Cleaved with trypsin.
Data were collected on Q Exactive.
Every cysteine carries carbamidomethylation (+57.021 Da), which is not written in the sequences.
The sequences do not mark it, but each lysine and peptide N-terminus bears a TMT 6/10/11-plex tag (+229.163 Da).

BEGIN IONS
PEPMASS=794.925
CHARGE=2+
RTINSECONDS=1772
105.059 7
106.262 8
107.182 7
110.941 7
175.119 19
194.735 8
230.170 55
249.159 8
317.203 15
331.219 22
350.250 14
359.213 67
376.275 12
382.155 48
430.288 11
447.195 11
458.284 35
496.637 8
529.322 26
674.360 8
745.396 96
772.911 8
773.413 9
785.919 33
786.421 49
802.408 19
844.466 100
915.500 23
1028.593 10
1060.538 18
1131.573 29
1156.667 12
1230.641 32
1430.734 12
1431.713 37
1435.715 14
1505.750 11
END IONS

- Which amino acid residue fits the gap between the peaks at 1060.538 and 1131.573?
  It works out to 71.035, which fits alanine (A) (residue mass 71.037).

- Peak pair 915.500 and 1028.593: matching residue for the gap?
  Delta = 113.093; match: leucine or isoleucine (L/I) (residue mass 113.084).

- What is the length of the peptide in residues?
  13 residues long.

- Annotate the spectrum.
  - 844.47: y8
- 745.40: b5
- 359.21: b1
- 230.17: whole tag
- 786.42: precursor-NH3++
- 458.28: b2
- 785.92: precursor-H2O++
- 1230.64: y12
- 1131.57: y11
- 529.32: b3
- 915.50: b7
- 331.22: a1
- 175.12: y1
- 802.41: b6
- 1060.54: y10
- 430.29: a2
- 1028.59: b8
- 674.36: y6

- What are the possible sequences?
  EVATDGLLQGNSR (confidence 0.99)

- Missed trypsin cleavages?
  No missed cleavages.